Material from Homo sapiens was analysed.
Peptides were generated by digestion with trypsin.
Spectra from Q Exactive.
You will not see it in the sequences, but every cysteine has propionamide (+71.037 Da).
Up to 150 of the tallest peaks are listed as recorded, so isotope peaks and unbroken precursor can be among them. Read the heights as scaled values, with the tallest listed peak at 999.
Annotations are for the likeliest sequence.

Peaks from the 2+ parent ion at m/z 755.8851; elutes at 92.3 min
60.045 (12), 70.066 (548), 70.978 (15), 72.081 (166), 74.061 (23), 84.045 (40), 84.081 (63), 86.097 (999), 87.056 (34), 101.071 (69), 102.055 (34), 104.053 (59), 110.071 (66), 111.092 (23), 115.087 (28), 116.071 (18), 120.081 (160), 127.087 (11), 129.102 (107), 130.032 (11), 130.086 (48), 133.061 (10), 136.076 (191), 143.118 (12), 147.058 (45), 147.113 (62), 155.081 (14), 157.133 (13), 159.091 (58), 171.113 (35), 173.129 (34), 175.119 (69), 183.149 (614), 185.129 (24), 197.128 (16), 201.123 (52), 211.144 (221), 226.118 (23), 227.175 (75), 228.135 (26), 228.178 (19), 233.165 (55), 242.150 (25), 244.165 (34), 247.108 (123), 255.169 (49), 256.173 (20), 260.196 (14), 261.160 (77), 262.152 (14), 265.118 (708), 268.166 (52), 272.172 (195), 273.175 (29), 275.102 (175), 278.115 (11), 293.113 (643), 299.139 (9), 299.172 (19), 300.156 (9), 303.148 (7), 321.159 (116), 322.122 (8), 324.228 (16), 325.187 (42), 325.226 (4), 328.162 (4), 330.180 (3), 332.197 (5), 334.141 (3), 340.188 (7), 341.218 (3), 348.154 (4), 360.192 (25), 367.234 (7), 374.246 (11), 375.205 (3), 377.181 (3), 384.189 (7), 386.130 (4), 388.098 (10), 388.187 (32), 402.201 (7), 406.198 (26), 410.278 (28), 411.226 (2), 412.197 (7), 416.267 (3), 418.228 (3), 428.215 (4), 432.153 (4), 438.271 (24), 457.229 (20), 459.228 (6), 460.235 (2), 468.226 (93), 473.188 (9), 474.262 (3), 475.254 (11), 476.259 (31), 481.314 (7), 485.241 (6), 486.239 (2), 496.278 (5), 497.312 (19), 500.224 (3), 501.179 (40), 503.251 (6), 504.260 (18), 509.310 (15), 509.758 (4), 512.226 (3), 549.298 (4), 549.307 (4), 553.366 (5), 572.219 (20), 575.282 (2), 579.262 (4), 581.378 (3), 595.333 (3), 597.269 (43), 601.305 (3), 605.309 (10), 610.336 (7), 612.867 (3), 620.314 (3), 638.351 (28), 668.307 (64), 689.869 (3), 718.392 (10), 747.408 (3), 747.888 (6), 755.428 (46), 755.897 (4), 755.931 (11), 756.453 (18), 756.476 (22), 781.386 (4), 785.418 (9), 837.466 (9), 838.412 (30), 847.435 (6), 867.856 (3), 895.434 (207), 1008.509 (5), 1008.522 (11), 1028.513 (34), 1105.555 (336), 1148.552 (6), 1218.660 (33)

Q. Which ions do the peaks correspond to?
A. 70.066 is immonium P; 84.045 is immonium E-H2O; 84.081 is immonium K-NH3; 86.097 is immonium L/I; 102.055 is a(1); 120.081 is immonium F; 129.102 is y(1)-H2O; 130.086 is y(1)-NH3; 136.076 is immonium Y; 143.118 is internal-IG-CO; 147.113 is y(1); 157.133 is internal-LA-CO; 171.113 is internal-IG; 183.149 is internal-LP-CO; 185.129 is internal-LA; 211.144 is internal-LP; 228.135 is internal-IGG; 242.150 is internal-GLA; 265.118 is a(2); 268.166 is internal-PIG; 275.102 is b(2)-H2O; 293.113 is b(2); 299.172 is internal-GGLA; 303.148 is y(2)-H2O; 321.159 is y(2); 322.122 is internal-FC; 324.228 is internal-LPI; 325.187 is internal-PIGG; 341.218 is internal-IGGL; 348.154 is internal-AEF; 388.187 is b(3)-H2O; 406.198 is b(3); 438.271 is internal-PIGGL; 468.226 is y(3); 475.254 is a(4); 485.241 is b(4)-H2O; 503.251 is b(4); 509.310 is internal-PIGGLA; 579.262 is y(4)-H2O; 597.269 is y(4); 668.307 is y(5); 781.386 is y(6); 838.412 is y(7); 895.434 is y(8); 1008.522 is y(9); 1218.660 is y(11)

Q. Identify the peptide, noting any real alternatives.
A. EYLPIGGLAEFCK
Posterior probability: 99%
Could also be: nothing close